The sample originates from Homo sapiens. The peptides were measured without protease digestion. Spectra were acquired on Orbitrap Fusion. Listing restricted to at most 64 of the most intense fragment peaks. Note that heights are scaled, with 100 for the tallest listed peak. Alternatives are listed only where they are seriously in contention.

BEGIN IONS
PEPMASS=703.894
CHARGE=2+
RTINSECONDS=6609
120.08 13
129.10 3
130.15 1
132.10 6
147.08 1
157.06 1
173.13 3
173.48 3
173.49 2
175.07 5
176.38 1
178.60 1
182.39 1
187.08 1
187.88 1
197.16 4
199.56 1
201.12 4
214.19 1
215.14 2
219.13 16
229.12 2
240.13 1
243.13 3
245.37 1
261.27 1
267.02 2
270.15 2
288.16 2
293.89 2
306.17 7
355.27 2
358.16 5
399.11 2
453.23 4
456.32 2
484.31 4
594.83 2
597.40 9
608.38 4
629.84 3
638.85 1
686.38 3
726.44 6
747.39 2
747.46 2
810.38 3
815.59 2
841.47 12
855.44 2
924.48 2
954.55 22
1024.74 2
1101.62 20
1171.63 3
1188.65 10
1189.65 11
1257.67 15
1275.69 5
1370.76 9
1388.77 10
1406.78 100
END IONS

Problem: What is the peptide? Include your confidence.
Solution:
- KILEIEDLFSSL - 0.99

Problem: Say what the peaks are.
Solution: 132.10 (y1), 219.13 (y2), 306.17 (y3), 453.23 (y4), 810.38 (y7), 355.27 (b3), 484.31 (b4), 597.40 (b5), 726.44 (b6), 841.47 (b7), 954.55 (b8), 1101.62 (b9), 1188.65 (b10), 594.83 (b10^2), 1275.69 (b11), 201.12 (y2-18), 288.16 (y3-18), 1171.63 (b10-17), 1257.67 (b11-18), 214.19 (a2), 456.32 (a4), 1406.78 (p), 147.08 (int(SS-28)), 157.06 (int(SS-18)), 175.07 (int(SS)), 215.14 (int(LE-28)), 229.12 (int(DL)), 243.13 (int(LE)), 358.16 (int(IED)), 120.08 (imm F), 1189.65 (b10 isotope)

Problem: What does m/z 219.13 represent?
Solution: Ion y2 is the peak at m/z 219.13: the last 2 residues (SL), charge 1+.

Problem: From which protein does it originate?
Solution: Protein PALS1 (PALS1, Q8N3R9), residues 120 to 131.

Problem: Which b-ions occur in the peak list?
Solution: b3, b4, b5, b6, b7, b8, b9, b10 and b11.

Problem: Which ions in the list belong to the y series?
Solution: y1, y2, y3, y4 and y7.